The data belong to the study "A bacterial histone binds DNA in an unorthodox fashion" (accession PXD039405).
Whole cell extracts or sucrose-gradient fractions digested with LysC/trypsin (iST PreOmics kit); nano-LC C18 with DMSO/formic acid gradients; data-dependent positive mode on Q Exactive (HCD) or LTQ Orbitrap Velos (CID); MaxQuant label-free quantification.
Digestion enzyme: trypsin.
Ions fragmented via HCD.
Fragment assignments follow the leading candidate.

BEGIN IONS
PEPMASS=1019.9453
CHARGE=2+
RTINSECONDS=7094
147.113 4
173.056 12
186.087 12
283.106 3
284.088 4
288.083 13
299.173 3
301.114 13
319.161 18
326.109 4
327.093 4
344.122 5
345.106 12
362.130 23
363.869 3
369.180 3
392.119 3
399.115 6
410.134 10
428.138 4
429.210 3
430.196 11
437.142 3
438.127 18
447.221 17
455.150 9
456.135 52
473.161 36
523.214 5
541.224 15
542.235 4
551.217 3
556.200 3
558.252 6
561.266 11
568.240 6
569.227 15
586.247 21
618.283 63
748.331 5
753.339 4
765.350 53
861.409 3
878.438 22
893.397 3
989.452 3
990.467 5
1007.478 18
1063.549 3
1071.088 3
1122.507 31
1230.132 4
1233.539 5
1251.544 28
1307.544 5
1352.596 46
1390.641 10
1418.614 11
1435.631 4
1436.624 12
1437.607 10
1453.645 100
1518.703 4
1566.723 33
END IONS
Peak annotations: y1 = 147.113, y3 = 319.161, y4 = 447.221, y5 = 561.266, y6 = 618.283, y7 = 765.350, y8 = 878.438, y9 = 1007.478, y10 = 1122.507, y11 = 1251.544, y12 = 1352.596, y13 = 1453.645, y14 = 1566.723, b2 = 173.056, b3 = 288.083, b4 = 345.106, b5 = 473.161, b6 = 586.247, y4-H2O = 429.210, y4-NH3 = 430.196, y7-NH3 = 748.331, y8-NH3 = 861.409, y11-H2O = 1233.539, y13-H2O = 1435.631, y13-NH3 = 1436.624, b4-H2O = 327.093, b5-H2O = 455.150, b5-NH3 = 456.135, b6-H2O = 568.240, b6-NH3 = 569.227, a6 = 558.252, int GQ = 186.087, int GQI = 299.173, int DGQ = 301.114
ID: N[Deamidated]GDGQITTEDELFGNQGDK (prob. 0.98)
Modified residues: deamidation on N1; Calculated mass: 2037.8763 Da; Share of listed intensity explained: 79%; Bonds covered: 16 of 18; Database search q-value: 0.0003; Protein match: EF-hand domain-containing protein (B9G79_05675, A0A1Z3N6J7); Taxon: Bdellovibrio bacteriovorus